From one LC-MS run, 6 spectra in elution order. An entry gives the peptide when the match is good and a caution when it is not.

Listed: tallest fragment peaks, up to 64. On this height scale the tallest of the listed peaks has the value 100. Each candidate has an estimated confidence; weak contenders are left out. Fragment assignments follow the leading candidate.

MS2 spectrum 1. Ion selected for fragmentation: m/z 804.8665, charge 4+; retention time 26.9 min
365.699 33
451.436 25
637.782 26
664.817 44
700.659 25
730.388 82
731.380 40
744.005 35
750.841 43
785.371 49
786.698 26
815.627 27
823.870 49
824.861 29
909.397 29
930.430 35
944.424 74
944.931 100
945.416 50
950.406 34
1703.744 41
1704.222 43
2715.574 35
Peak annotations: nothing assigned
Putative IDs: unassigned
Observed mass: 3215.437 Da

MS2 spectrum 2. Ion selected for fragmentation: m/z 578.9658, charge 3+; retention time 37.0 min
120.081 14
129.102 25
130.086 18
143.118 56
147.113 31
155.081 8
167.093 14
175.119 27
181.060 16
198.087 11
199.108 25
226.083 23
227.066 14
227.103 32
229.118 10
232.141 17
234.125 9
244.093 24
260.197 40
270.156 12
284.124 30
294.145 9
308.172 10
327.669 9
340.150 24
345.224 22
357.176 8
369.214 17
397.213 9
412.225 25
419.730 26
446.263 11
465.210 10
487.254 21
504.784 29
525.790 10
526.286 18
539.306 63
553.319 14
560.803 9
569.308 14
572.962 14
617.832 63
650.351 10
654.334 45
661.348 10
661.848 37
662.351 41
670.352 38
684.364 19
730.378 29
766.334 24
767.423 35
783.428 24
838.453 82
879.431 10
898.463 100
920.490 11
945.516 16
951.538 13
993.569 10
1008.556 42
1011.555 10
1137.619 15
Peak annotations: nothing assigned
Putative IDs: no confident match
Observed mass: 1733.876 Da

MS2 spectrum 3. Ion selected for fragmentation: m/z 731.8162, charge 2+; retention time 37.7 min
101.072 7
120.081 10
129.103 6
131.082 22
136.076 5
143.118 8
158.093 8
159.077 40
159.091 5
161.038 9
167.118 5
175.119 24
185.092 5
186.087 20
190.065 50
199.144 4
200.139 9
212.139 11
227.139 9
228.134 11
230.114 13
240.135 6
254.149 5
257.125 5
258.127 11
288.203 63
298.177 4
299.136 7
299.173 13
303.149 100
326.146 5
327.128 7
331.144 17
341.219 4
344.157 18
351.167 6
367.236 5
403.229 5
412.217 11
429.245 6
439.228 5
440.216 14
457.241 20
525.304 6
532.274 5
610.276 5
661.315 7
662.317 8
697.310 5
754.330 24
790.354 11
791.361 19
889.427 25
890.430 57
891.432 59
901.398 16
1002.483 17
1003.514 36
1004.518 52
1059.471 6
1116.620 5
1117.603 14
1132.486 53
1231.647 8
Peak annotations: nothing assigned
Putative IDs: unknown
Observed mass: 1461.618 Da

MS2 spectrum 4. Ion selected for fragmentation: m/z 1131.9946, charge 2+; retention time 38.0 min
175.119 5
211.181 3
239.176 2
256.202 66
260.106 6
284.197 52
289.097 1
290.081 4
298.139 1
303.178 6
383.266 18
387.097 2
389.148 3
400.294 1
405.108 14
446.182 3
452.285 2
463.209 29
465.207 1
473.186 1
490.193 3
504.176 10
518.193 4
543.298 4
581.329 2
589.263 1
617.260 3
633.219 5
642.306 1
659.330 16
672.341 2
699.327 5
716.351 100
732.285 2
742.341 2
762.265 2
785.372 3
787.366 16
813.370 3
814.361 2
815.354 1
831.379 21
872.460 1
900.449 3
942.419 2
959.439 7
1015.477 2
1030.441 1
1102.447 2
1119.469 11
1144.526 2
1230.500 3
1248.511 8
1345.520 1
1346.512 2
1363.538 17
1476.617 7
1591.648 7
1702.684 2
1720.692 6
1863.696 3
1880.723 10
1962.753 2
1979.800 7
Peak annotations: nothing assigned
Putative IDs: no confident match
Observed mass: 2261.975 Da

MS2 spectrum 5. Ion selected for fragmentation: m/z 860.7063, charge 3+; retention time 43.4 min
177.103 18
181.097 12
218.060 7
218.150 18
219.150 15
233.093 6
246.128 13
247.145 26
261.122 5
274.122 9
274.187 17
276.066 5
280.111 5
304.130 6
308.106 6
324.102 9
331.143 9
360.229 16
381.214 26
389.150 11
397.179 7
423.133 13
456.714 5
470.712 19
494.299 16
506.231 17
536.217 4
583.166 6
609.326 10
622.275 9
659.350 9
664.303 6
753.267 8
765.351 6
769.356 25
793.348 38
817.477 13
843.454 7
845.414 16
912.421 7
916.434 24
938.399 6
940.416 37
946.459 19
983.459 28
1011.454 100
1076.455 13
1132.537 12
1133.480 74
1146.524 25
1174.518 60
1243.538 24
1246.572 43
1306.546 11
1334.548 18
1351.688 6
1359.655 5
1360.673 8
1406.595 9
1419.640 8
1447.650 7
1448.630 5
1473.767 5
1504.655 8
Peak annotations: nothing assigned
Putative IDs: not identified
Observed mass: 2579.097 Da

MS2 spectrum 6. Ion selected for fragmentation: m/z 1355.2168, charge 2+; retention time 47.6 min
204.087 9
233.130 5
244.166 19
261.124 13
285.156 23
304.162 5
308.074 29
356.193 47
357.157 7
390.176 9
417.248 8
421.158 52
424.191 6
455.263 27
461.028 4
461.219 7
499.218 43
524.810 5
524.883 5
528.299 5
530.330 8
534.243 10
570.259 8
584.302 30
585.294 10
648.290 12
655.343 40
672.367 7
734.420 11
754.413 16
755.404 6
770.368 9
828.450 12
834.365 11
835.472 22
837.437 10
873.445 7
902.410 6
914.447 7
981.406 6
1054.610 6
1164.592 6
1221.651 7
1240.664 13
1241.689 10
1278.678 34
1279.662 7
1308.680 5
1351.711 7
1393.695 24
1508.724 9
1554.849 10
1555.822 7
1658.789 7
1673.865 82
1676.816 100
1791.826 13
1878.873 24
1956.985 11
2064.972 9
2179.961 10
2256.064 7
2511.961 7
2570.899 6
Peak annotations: nothing assigned
Putative IDs: unidentified
Observed mass: 2708.419 Da

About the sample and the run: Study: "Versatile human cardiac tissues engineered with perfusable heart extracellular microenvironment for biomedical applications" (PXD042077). The material is from Sus scrofa domesticus. Decellularized porcine heart extracellular matrix (HEM) hydrogel, used as a scaffold for engineered human cardiac tissues, was profiled by bottom-up proteomics. The design tests reproducibility across production batches from one donor (A#1–A#3) and across different donor hearts (A, B, C). Porcine hearts decellularized and processed to ECM hydrogel; bottom-up proteomics digestion; LC-MS/MS on Q Exactive HF. Proteins were digested with trypsin. Tandem mass spectra were obtained on Q Exactive HF by means of HCD fragmentation.